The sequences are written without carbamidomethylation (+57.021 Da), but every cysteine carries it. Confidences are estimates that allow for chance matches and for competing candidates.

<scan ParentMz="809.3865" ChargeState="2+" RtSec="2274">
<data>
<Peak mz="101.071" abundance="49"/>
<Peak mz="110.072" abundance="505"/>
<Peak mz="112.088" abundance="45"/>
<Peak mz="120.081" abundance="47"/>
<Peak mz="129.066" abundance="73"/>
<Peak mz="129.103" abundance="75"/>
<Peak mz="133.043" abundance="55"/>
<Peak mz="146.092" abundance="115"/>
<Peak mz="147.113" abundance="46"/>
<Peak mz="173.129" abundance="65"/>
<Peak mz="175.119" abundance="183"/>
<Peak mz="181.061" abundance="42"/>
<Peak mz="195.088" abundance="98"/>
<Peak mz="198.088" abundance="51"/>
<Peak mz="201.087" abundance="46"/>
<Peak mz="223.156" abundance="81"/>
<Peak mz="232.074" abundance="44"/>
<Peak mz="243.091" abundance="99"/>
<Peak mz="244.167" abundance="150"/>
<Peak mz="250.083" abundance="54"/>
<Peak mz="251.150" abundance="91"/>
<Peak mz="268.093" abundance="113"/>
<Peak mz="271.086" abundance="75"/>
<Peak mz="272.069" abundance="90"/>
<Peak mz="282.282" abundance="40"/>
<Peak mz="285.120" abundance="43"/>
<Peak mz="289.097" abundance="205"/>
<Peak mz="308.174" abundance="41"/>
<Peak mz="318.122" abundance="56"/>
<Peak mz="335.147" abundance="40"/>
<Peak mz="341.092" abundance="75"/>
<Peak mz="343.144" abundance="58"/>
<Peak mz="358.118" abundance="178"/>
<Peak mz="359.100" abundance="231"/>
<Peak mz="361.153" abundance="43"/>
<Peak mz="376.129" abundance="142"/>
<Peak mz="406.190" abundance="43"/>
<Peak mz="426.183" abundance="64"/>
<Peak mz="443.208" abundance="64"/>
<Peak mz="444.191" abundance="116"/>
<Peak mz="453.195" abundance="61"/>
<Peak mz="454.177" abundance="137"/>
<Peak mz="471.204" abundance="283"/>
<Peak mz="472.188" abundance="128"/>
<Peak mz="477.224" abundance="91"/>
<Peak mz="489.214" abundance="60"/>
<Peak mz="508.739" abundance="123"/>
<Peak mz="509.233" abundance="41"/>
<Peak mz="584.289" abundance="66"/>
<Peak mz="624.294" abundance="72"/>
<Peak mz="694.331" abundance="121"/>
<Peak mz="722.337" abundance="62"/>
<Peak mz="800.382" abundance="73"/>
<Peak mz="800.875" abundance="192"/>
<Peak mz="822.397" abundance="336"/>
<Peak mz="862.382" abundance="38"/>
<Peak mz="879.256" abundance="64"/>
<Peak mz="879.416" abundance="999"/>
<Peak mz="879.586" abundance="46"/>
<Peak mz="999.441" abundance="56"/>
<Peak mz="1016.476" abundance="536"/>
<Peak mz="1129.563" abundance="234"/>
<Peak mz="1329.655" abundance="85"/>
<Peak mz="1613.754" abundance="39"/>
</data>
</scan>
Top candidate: QCSILHGPTFAACR
Match probability: 0.99
Modifications: only the fixed ones; Error: +2.0 ppm; Matched intensity: 75%; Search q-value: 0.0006; Observed mass: 1616.758 Da; Residues whose order the peaks leave open: Q1-C2, P8-T9
Fragment annotation:
ion	m/z
y_1	175.119
y_2	335.147
y_3	406.190
y_4	477.224
y_5	624.294
y_7	822.397
y_8	879.416
y_9	1016.476
y_9++	508.739
y_10	1129.563
b_2	289.097
b_3	376.129
b_4	489.214
b_13++	722.337
y_2-NH3	318.122
y_8-NH3	862.382
y_9-NH3	999.441
b_2-H2O	271.086
b_2-NH3	272.069
b_3-H2O	358.118
b_3-NH3	359.100
b_4-H2O	471.204
b_4-NH3	472.188
b_5-H2O	584.289
a_1	101.071
parent-H2O++	800.382
parent-NH3++	800.875
HG internal	195.088
LH-CO internal	223.156
AC internal	232.074
LH internal	251.150
LHG internal	308.174
CSI-H2O internal	343.144
CSI internal	361.153
H immonium	110.072
R-NH3 immonium	112.088
F immonium	120.081
C(cam) immonium	133.043
y_9++ 13C	509.233

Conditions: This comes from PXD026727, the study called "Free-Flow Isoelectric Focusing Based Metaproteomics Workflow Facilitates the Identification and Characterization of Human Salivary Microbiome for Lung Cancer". A metaproteomics workflow combining differential centrifugation, filtration and free-flow isoelectric focusing (FFIEF) was developed to reduce host interference and enrich low-abundant bacteria in saliva. Pooled saliva microbiome samples from healthy subjects and lung cancer patients were fractionated into 8 FFIEF fractions and compared to characterise lung cancer-associated bacteria and functions. Saliva pellets cleaned by differential centrifugation and 5 µm filtration, FFIEF fractionated into 8 pooled fractions, SDS/urea lysis, FASP trypsin digestion; EASY-nLC 1000 with Q Exactive Plus, 120 min gradient, positive mode, top-20 DDA. Cleaved with trypsin. Mass spectrometer Q Exactive Plus, fragmentation HCD.